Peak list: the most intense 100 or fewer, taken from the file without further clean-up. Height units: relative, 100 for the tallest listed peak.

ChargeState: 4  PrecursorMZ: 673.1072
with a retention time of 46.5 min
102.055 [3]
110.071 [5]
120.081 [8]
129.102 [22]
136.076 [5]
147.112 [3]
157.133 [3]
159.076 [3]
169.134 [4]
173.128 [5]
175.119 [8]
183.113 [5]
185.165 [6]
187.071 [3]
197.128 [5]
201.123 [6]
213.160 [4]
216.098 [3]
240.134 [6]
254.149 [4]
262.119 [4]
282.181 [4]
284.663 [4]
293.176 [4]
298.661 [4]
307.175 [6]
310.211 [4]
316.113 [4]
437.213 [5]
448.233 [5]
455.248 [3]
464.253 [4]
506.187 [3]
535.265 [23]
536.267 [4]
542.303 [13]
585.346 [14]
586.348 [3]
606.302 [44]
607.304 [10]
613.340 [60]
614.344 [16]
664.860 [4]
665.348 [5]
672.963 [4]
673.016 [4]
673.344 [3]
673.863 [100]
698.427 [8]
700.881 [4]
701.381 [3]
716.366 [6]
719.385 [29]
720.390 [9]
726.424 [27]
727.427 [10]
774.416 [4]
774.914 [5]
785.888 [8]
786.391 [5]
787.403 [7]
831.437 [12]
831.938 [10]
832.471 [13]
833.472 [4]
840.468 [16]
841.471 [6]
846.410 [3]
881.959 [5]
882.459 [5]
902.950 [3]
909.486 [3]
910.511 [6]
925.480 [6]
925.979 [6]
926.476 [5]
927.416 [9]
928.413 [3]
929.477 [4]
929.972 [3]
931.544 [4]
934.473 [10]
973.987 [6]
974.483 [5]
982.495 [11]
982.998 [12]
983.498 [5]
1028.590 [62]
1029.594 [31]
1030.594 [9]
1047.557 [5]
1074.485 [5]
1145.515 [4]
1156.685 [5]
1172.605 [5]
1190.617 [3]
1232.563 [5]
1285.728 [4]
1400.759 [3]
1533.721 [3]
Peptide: VRTANALNSTNFDEKPVIIASC[+57.0215]LR - very high
PTMs: carbamidomethylation on C22; Molecular formula: C115H193N35O37S; Calculated monoisotopic mass: 2688.4017 Da; Precursor mass error: -0.8 ppm; Source protein: ABC-type organic anion transporter ABCA8 (ABCA8, O94911); Residues: 1263-1286; Organism: Homo sapiens; Observed mass: 2688.400 Da
Assignments: imm(E) at 102.055 | b2-NH3²⁺ at 120.081 | internal AS at 159.076 | internal PV-CO at 169.134 | y1 at 175.119 | internal VI-CO at 185.165 | internal PV at 197.128 | internal VI at 213.160 | internal TN at 216.098 | internal NF at 262.119 | b6-NH3²⁺ at 298.661 | b6²⁺ at 307.175 | internal PVI at 310.211 | y3 at 448.233 | b9-H2O²⁺ at 455.248 | b9²⁺ at 464.253 | internal NFDE at 506.187 | y4 at 535.265 | y4+i at 536.267 | b5 at 542.303 | a6 at 585.346 | a6+i at 586.348 | y5 at 606.302 | y5+i at 607.304 | b6 at 613.340 | b6+i at 614.344 | a7 at 698.427 | y12²⁺ at 700.881 | y12²⁺+i at 701.381 | y6 at 719.385 | y6+i at 720.390 | b7 at 726.424 | b7+i at 727.427 | y13²⁺ at 774.416 | y13²⁺+i at 774.914 | y14²⁺ at 831.437 | y14²⁺+i at 831.938 | y7 at 832.471 | y7+i at 833.472 | b8 at 840.468 | b8+i at 841.471 | y15²⁺ at 881.959 | y15²⁺+i at 882.459 | b9-H2O at 909.486 | y16²⁺ at 925.480 | y16²⁺+i at 925.979 | y16²⁺+2i at 926.476 | b17²⁺ at 929.477 | b17²⁺+i at 929.972 | y8 at 931.544 | y17-NH3²⁺ at 973.987 | y17-NH3²⁺+i at 974.483 | y17²⁺ at 982.495 | y17²⁺+i at 982.998 | y17²⁺+2i at 983.498 | y9 at 1028.590 | y9+i at 1029.594 | y9+2i at 1030.594 | y10 at 1156.685 | y11 at 1285.728 | y12 at 1400.759 | b14 at 1533.721

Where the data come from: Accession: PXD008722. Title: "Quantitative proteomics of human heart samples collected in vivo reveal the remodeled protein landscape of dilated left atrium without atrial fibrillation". Biological source: Homo sapiens. Deep label-free proteomics of cardiac biopsies taken during mitral valve surgery from patients with mitral valve regurgitation and dilated left atrium but no atrial fibrillation, comparing right atrium, left atrium and left ventricle. These runs cover only right atrial biopsies from three individuals, each pre-fractionated into 12 high-pH fractions. The sample: material: right atrium biopsy; clinical group: mitral valve regurgitation; fraction: 4. Enzyme: trypsin. Run on Q Exactive, fragmented with HCD.